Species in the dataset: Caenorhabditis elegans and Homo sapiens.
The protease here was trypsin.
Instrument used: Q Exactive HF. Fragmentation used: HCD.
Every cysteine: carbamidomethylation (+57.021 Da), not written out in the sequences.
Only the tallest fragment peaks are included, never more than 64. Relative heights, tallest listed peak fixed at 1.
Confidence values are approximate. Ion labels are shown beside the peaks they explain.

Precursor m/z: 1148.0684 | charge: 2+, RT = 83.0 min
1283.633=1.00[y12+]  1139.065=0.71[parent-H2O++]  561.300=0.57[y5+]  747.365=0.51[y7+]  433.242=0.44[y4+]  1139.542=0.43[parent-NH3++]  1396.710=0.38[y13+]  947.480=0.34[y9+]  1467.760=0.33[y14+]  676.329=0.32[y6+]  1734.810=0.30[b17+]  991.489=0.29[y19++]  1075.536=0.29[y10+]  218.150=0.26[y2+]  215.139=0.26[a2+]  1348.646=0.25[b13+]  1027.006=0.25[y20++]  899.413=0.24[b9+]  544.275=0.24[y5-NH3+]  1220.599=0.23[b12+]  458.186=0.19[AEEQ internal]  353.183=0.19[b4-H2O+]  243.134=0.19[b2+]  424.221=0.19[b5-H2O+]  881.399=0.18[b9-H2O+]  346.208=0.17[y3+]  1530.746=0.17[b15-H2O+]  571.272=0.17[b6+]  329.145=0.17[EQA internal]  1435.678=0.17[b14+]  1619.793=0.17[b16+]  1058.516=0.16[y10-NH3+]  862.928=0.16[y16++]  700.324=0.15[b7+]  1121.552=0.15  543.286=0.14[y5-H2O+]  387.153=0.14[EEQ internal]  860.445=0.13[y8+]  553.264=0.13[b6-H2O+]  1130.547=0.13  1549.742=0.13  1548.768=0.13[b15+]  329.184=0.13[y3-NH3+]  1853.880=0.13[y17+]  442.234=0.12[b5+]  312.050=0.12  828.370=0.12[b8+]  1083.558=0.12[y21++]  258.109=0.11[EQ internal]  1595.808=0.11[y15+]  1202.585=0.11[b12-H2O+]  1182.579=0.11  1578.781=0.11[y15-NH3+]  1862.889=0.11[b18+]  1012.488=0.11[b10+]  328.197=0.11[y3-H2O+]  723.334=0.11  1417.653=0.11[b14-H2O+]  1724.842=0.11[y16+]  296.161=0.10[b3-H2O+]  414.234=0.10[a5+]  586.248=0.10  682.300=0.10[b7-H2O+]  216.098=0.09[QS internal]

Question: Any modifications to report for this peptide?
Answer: None to report.

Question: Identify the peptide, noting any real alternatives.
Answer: ELAGAEEQALHAQSIADQSQAK
Estimated probability: 0.99

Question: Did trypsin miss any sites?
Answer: It has none.